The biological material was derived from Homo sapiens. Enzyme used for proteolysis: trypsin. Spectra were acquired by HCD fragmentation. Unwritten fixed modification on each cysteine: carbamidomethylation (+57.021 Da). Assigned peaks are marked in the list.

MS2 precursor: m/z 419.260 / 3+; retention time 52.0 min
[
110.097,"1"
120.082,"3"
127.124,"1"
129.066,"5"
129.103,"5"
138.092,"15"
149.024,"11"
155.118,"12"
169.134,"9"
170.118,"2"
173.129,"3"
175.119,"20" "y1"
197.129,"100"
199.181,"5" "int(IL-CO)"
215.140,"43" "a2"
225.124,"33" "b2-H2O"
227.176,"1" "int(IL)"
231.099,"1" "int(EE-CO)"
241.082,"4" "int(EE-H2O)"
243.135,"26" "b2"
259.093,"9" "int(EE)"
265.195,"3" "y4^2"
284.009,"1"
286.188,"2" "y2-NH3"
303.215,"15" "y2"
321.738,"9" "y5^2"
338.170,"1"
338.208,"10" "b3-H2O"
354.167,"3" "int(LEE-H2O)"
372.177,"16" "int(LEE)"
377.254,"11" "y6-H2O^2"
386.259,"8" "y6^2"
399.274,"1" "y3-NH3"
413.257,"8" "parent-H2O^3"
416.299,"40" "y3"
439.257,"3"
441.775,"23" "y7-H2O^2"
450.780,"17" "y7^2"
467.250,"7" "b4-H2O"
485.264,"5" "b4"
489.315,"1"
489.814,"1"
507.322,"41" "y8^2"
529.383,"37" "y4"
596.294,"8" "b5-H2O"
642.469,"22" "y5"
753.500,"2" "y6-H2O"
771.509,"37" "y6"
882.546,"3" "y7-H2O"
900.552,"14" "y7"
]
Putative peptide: [Acetyl]-SILEELLLKR
Est. probability: 99%
Matched intensity: 74%; Stretches of unproven order: S1-I2